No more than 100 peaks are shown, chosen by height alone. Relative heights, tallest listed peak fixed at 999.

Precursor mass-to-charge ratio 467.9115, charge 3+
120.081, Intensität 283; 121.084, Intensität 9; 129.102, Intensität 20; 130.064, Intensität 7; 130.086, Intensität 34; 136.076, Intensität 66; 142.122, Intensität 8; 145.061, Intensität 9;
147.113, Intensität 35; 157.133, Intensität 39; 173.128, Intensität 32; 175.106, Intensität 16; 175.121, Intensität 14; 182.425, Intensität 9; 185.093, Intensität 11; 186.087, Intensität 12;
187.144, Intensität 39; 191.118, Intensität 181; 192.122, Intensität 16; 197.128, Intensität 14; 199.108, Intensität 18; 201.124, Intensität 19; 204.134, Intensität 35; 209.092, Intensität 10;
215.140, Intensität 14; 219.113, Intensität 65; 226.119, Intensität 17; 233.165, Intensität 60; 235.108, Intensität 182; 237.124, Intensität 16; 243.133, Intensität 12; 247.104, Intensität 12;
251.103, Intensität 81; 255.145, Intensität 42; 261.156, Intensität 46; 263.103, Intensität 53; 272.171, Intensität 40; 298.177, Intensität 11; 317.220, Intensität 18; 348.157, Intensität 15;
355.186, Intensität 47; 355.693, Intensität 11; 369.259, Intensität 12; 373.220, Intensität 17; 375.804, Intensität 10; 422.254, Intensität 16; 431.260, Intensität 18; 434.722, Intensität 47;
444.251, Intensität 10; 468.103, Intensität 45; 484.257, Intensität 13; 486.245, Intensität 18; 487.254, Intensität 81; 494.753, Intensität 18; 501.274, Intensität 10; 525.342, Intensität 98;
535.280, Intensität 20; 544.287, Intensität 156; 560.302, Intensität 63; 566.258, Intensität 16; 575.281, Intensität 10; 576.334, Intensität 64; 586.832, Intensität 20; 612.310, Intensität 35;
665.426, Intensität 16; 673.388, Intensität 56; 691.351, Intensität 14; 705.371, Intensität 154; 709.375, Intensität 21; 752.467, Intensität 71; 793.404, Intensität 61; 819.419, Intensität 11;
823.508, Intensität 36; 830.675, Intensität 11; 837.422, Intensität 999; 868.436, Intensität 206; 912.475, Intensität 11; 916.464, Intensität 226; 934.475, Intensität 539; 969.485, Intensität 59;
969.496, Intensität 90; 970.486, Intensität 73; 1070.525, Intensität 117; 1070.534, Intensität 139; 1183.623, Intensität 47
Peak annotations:
m/z 147.11: y1
m/z 576.33: y4
m/z 705.37: y5
m/z 868.44: y6
m/z 434.72: y6²⁺
m/z 969.49: y7
m/z 1070.53: y8
m/z 1183.62: y9
m/z 219.11: b2
m/z 129.10: y1-H2O
m/z 130.09: y1-NH3
m/z 191.12: a2
m/z 120.08: immonium F
m/z 136.08: immonium Y
m/z 121.08: immonium F isotope
m/z 192.12: a2 isotope
Ranking:
1. AFITTYEC[Carbamidomethyl]LRK, 99%
Elemental formula: C63H100N16O18S
Calculated monoisotopic mass: 1400.7122 Da
Error: +0.3 ppm
Cleavages seen: 7 of 10
Order not fixed by the main ion series: A1-F2, C8-R10

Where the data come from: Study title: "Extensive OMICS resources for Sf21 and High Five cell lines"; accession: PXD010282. Species listed for the study: Spodoptera frugiperda and Trichoplusia ni. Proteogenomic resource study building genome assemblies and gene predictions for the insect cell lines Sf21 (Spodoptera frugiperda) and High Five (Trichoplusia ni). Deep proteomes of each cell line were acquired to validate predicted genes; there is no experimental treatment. Sample conditions: strain: High Five; material: cells; extract: tryptic peptides, high pH reversed-phase prefractionated; method: MaxQuant Andromeda peak list, HCD FTMS. Digestion was done with trypsin. Peaks come from MaxQuant's processed lists, in which most multiply charged fragments are given as 1+.